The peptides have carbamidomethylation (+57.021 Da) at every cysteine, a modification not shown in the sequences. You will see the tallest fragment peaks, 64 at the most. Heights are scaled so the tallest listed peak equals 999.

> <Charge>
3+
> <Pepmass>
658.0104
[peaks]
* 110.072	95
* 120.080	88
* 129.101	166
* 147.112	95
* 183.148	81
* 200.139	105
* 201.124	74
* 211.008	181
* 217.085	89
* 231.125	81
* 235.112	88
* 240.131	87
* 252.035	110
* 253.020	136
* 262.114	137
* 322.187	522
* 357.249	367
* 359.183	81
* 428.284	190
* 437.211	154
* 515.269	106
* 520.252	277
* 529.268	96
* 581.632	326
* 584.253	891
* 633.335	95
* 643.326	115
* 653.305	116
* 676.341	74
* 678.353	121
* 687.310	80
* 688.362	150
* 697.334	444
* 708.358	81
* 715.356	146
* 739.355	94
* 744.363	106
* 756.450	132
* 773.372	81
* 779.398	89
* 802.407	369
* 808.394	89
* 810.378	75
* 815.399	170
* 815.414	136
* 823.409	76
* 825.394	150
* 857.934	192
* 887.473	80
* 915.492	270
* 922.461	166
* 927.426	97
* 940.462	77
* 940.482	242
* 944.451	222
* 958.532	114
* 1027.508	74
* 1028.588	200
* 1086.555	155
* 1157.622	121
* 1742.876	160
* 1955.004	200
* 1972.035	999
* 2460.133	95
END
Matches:
1. KETYVGHELLNMEAPLK: almost certain
Mods: none
Formula: C88H142N22O27S
Monoisotopic mass: 1971.0135 Da
Explained intensity: 32%
Bonds covered: 12 of 16
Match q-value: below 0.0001
Order taken from the database: T3-G6, P15-L16
What each peak is: {"110.072": "Imm-H", "129.101": "y1-H2O", "147.112": "y1", "240.131": "b2-H2O", "357.249": "y3", "428.284": "y4", "437.211": "int GHEL", "529.268": "b9++", "678.353": "b6", "688.362": "y6", "708.358": "b12++", "802.407": "y7", "808.394": "b14++", "815.399": "b7", "857.934": "y15++", "915.492": "y8", "922.461": "y16++", "927.426": "b8-NH3", "944.451": "b8", "1028.588": "y9", "1157.622": "y10"}

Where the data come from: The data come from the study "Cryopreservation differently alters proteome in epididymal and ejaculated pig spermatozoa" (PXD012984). Species: Sus scrofa domesticus. Experimental condition: material: spermatozoa. Proteins were subjected to digestion with trypsin. Acquired on TripleTOF 5600.